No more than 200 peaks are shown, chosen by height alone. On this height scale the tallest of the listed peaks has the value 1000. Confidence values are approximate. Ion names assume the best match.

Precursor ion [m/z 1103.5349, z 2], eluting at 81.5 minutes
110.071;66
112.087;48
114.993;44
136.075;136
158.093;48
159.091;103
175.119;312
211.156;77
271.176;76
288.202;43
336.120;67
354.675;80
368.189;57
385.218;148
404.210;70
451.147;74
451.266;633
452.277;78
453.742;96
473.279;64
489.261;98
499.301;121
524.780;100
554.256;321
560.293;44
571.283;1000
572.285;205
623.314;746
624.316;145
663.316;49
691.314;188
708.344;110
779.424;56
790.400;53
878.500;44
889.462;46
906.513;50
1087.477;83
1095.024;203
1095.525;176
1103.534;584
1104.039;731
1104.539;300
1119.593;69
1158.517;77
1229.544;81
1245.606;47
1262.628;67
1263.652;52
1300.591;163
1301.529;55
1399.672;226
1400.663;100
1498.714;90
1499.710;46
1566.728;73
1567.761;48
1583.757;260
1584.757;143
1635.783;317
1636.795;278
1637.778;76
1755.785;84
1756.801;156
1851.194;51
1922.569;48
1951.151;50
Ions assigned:
175.12 y1 +R
288.20 y2 +L
451.27 y3 +Y
623.31 y5 +GD
1087.48 y8 +WYD
1158.52 y9 +A
1229.54 y10 +A
1300.59 y11 +A
1399.67 y12 +V
1498.71 y13 +V
1635.78 y14 +H
385.22 b3 +RVE
571.28 b5 +AD
708.34 b6 +H
489.26 b9++ +VVA
524.78 b10++ +A
1119.59 b11 +A
560.29 b11++
1583.76 b14 +WYD
1755.79 b16 +GD
158.09 y1-NH3
271.18 y2-NH3
368.19 b3-NH3
554.26 b5-NH3
691.31 b6-NH3
889.46 b8-NH3
1566.73 b14-NH3
1095.02 parent-NH3++
1103.53 parent++
336.12 YDG internal
451.15 YDGD internal
110.07 imm H
112.09 imm R-NH3
136.08 imm Y
159.09 imm W
572.29 b5 M+1
624.32 y5 M+1
1095.53 parent-NH3++ M+1
1104.04 parent++ M+1
1104.54 parent++ M+2
1499.71 y13 M+1
1584.76 b14 M+1
1636.80 y14 M+1
1756.80 b16 M+1
First choice: RVEADHVVAAAWYDGDYLR (0.99)
Modified residues: none
Molecular formula: C99H144N28O30
Calculated monoisotopic mass: 2205.0603 Da
Precursor error: -2.3 ppm
Explained intensity: 86%
Bond coverage: 12 of 18
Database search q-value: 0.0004
Measured neutral mass: 2205.055 Da

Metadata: The sample material stems from Haloferax volcanii. Sample conditions: material: cytoplasmic extract, nickel affinity eluate; extract: His6-tag co-affinity isolation, tryptic digest. Digestion was done with trypsin. Acquired on LTQ Orbitrap Velos with HCD.